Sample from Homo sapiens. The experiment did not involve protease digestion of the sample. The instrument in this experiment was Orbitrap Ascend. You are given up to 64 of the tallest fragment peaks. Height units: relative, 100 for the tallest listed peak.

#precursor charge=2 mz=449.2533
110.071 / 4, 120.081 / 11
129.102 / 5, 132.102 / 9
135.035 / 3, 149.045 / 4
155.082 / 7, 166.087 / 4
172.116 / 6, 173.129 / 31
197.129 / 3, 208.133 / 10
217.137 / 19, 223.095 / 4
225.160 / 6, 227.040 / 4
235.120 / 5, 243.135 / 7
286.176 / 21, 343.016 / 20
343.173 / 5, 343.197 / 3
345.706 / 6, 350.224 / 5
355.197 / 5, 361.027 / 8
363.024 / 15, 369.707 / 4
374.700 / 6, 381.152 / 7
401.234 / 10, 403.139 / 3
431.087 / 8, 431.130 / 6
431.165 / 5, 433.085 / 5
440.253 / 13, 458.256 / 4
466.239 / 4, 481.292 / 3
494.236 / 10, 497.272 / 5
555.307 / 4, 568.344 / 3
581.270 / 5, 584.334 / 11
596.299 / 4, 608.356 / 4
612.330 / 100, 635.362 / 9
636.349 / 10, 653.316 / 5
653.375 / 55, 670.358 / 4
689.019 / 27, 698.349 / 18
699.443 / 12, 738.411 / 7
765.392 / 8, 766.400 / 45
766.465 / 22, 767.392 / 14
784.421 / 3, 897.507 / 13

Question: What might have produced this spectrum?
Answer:
  MLRGPGPGL, 0.99

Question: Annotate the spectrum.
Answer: 132.102: y1; 155.082: internal GP; 217.137: a2; 286.176: y3; 343.197: y4; 355.197: b7^2+; 374.700: b8-H2O^2+; 401.234: b3; 440.253: y5; 458.256: b4; 497.272: y6; 555.307: b5; 584.334: a6; 612.330: b6; 636.349: y7-NH3; 653.375: y7; 738.411: a8; 766.400: b8; 766.465: y8

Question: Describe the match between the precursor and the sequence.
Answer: theoretical_mz=449.2524; error=+2.0 ppm.

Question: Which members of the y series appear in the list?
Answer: y1, y3, y4, y5, y6, y7 and y8.